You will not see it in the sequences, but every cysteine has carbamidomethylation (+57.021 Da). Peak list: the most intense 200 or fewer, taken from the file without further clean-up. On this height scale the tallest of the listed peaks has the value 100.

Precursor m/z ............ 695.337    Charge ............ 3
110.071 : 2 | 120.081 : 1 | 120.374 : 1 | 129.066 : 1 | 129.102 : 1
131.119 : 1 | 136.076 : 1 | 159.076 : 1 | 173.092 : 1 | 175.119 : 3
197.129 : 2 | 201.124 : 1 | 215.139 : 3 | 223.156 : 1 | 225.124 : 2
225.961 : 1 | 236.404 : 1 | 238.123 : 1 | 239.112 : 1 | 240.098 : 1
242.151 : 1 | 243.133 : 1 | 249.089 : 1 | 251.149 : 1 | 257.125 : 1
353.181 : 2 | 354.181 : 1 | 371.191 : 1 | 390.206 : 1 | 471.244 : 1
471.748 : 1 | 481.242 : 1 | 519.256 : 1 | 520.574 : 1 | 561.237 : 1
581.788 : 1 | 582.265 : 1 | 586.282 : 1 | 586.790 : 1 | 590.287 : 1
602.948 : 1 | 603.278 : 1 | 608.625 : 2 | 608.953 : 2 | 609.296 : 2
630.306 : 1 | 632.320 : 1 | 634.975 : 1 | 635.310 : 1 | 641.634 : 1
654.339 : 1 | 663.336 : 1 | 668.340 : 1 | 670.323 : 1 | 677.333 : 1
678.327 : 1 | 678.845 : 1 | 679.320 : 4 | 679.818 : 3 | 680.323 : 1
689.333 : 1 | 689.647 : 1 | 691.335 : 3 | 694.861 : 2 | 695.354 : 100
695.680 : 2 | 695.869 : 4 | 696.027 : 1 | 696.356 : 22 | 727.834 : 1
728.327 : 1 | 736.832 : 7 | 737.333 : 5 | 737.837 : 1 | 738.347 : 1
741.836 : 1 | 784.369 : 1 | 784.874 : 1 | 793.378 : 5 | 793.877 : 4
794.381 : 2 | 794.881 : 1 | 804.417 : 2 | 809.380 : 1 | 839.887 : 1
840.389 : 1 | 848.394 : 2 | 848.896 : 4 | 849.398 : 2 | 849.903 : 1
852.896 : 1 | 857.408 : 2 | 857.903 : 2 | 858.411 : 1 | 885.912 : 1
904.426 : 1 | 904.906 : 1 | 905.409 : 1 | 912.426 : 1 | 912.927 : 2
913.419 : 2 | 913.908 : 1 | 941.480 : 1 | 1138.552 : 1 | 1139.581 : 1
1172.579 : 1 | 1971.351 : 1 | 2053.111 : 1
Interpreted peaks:
- y1, 175.119
- y3, 390.206
- y4, 519.256
- y5, 590.287
- y6, 691.335
- y7, 804.417
- y8, 941.480
- y8²⁺, 471.244
- y10²⁺, 586.282
- y12²⁺, 679.320
- y13²⁺, 736.832
- y14²⁺, 793.378
- y15²⁺, 857.408
- b2, 243.133
- b3, 371.191
- b7, 784.369
- y12-H2O²⁺, 670.323
- y13-H2O²⁺, 727.834
- y13-NH3²⁺, 728.327
- y15-H2O²⁺, 848.394
- y15-NH3²⁺, 848.896
- y16-H2O²⁺, 912.426
- y16-NH3²⁺, 912.927
- b2-H2O, 225.124
- b3-H2O, 353.181
- b4-H2O, 481.242
- a2, 215.139
- precursor-H2O³⁺, 689.333
- precursor-NH3³⁺, 689.647
- TA internal, 173.092
- HL-CO internal, 223.156
- LQ internal, 242.151
- HL internal, 251.149
- QQ internal, 257.125
- imm. H, 110.071
- b3-H2O M+1, 354.181
- y8²⁺ M+1, 471.748
- y12²⁺ M+1, 679.818
- y12²⁺ M+2, 680.323
- y13²⁺ M+1, 737.333
- y13²⁺ M+2, 737.837
- y14²⁺ M+1, 793.877
- y14²⁺ M+2, 794.381
- y14²⁺ M+3, 794.881
- y15-NH3²⁺ M+1, 849.398
- y15-NH3²⁺ M+2, 849.903
- y15²⁺ M+1, 857.903
- y15²⁺ M+2, 858.411
Sequence: ELQQLDGETEHLTAEQSR
Chance of being right: 99%
Modifications: none
Formula: C85H138N26O35
Calculated mass: 2082.9818 Da
Explained intensity: 33%
Bond coverage: 14 of 17
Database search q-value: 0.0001
Neutral mass: 2082.989 Da
Stretches of unproven order: E1-L2, T9-E10, Q16-S17

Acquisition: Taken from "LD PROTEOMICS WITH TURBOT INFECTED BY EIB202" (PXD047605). The sample was obtained from Scophthalmus maximus. Conditions of this sample: material: liver lipid droplets; time: 48 hours post-injection; treatment: PBS injection (control). For digestion, trypsin was used. How were the spectra acquired? On Q Exactive HF, using HCD.